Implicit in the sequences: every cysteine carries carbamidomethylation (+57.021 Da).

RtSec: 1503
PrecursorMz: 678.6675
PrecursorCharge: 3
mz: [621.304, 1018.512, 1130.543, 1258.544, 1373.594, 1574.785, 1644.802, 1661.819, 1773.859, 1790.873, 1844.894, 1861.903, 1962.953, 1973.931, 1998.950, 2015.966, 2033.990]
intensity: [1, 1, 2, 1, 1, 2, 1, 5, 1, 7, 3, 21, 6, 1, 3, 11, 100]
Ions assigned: y(9) at 1018.51, y(13) at 1574.79, y(14) +S at 1661.82, y(15) +E at 1790.87, y(16) +A at 1861.90, y(16)+++ at 621.30, y(17) +T at 1962.95, b(12) at 1373.59, y(14)-NH3 at 1644.80, y(15)-NH3 at 1773.86, y(16)-NH3 at 1844.89, precursor at 2033.99
Proposed sequence: ATAESYKQHNQDLINSSK
Certainty: 0.90
Elemental formula: C85H136N26O32
Calculated mass: 2032.9814 Da
Mass error: -0.4 ppm
Matched intensity: 89%
Bonds covered: 7 of 17
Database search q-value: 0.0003

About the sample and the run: Sample organism: Flavobacterium johnsoniae. Enzyme used for proteolysis: trypsin. Acquisition instrument: timsTOF Pro.